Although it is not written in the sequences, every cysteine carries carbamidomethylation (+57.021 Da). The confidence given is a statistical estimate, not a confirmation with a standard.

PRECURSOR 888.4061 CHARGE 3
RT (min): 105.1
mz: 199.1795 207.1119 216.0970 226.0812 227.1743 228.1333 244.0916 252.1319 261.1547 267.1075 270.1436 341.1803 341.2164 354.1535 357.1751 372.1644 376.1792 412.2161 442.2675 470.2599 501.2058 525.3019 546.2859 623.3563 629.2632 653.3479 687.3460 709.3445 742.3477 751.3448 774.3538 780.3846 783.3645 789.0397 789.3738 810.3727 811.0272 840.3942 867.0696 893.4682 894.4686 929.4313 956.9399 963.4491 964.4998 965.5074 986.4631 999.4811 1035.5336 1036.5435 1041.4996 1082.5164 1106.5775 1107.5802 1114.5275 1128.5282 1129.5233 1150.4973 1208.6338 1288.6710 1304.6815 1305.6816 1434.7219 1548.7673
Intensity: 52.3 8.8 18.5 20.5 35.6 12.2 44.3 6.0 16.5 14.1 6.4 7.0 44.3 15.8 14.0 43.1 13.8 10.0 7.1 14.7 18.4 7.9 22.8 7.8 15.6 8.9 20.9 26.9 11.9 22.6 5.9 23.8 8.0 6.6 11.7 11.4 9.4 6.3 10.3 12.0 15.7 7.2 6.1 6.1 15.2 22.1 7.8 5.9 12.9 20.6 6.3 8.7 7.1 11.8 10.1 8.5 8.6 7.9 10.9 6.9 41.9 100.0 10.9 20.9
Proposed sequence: AYHEQLSVAEITNASFEPASMM(ox)AK, carrying a sodium ion in place of a proton (+21.982 Da) at an undetermined site [unlikely]; or AYHEQLSVAEITNASFEPASM(ox)MAK with a sodium ion in place of a proton (+21.982 Da); the site is not settled [unlikely]
Labelled peaks, assuming the first: 207.1119 a2 | 354.1535 b3-18 | 372.1644 b3 | 376.1792 y7^2 | 501.2058 b4 | 629.2632 b5 | 687.3460 y7-64 | 742.3477 b6 | 751.3448 y7 | 810.3727 b15-17^2 | 867.0696 parent-64^3 | 956.9399 b17^2 | 963.4491 y9-64 | 999.4811 b9 | 1150.4973 b10

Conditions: Digestion of the proteins employed trypsin. The instrument was Q Exactive.